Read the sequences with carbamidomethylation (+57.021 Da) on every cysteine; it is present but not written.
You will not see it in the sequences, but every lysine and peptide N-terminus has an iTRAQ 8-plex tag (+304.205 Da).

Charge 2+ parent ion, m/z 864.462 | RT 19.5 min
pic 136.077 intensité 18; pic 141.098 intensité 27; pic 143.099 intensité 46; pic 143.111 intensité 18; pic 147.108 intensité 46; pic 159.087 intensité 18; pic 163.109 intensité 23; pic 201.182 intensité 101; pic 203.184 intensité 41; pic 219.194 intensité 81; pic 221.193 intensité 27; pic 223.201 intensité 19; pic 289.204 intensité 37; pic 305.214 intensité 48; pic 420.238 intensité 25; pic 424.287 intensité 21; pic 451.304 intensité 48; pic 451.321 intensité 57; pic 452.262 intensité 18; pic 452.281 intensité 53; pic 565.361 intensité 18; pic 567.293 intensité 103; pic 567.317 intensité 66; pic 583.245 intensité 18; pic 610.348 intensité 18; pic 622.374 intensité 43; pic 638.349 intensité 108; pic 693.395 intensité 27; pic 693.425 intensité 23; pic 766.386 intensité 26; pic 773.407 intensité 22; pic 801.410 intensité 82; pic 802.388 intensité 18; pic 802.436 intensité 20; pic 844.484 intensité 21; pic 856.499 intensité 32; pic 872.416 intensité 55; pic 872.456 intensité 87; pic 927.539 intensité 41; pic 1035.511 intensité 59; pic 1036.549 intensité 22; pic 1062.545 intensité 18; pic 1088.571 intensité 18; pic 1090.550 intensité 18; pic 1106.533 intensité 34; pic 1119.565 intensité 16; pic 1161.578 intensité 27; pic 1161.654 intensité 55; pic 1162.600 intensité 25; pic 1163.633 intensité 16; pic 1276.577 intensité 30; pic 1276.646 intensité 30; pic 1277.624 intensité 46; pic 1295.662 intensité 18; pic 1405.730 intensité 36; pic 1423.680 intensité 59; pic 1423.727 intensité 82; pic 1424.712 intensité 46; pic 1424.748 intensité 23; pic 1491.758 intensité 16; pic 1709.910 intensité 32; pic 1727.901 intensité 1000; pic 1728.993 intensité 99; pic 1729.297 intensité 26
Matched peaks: y1 = 451.321, y2 = 565.361, y3 = 622.374, y4 = 693.425, y5 = 856.499, y9 = 1276.646, b1 = 452.281, b2 = 567.317, b3 = 638.349, b4 = 801.410, b5 = 872.456, b6 = 1035.511, b7 = 1106.533, b9 = 1277.624, y5-NH3 2+ = 420.238, a1 = 424.287, a3 = 610.348, immonium Y = 136.077, whole tag = 305.214
Top hit: FDAYAYAGNK
Estimated probability: 0.99
Runners-up: none
Molecular formula: C66[13C]14H118N18[15N]2O22
Calculated mass: 1726.9140 Da
Backbone bonds with an ion: 9 of 9
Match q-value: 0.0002
From protein: Leucine-rich repeat-containing N-terminal plant-type domain-containing protein (Ahy_B03g062140, A0A444ZT69)

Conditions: The sample was prepared from Arachis hypogaea. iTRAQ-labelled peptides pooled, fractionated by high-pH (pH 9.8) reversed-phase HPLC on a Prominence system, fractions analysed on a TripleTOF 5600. The proteins had been digested by trypsin. The mass spectrometer used for acquisition was TripleTOF 5600.